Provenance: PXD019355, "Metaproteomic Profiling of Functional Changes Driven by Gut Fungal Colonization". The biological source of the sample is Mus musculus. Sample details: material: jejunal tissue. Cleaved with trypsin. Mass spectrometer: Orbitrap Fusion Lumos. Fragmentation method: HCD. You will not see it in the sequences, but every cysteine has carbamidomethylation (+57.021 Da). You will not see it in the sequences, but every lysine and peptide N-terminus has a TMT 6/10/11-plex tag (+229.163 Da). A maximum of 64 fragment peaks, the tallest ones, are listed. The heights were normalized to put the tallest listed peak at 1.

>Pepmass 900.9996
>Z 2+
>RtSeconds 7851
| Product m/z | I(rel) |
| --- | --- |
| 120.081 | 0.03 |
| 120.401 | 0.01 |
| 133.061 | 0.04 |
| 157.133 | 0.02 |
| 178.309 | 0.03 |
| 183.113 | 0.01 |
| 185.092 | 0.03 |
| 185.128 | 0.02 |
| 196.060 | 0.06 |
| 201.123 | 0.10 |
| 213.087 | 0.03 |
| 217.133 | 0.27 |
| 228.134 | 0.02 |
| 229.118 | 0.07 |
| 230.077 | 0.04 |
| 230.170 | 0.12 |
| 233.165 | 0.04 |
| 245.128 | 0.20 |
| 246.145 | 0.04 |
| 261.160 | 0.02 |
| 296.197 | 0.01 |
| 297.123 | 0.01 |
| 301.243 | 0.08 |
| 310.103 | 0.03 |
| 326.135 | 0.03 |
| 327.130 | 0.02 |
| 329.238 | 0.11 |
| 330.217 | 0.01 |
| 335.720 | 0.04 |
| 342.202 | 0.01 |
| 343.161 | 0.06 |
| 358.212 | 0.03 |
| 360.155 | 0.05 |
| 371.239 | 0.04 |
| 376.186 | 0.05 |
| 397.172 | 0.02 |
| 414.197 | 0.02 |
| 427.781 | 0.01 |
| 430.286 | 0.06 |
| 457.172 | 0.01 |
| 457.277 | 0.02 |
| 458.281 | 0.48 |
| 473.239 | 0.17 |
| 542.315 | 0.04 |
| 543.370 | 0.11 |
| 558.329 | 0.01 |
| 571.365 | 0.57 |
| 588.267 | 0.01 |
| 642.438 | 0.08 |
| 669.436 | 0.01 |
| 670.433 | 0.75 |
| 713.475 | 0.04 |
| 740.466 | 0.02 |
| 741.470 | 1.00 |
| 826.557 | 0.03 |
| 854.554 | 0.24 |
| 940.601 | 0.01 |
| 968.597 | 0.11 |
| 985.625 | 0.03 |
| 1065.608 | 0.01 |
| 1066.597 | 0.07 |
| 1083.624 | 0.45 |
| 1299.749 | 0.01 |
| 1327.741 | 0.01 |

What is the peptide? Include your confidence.
VEIVAINDPFIDLN
Estimated confidence: 99%
Lower-ranked matches: n/a

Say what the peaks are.
y1 133.061; y2 246.145; b1 329.238; b2 458.281; b3 571.365; b4 670.433; b5 741.470; b6 854.554; b7 968.597; b8 1083.624; b10 1327.741; y2-H2O 228.134; y2-NH3 229.118; y3-H2O 343.161; b8-H2O 1065.608; b8-NH3 1066.597; a1 301.243; a2 430.286; a3 543.370; a4 642.438; a5 713.475; a6 826.557; a7 940.601; a10 1299.749; internal AI-CO 157.133; internal DP-CO 185.092; internal AI 185.128; internal DP 213.087; internal PF-CO 217.133; internal ND 230.077; internal FI-CO 233.165; internal PF 245.128; internal FI 261.160; internal NDP 327.130; internal EIV 342.202; internal PFI 358.212; internal DPF 360.155; internal FID 376.186; internal AIND 414.197; internal DPFI 473.239; imm(F) 120.081; intact tag 230.170

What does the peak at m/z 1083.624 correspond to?
The ion at m/z 1083.624 is b8, corresponding to the first 8 residues (VEIVAIND), charge 1+.

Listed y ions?
y1 and y2.

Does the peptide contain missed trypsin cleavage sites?
No.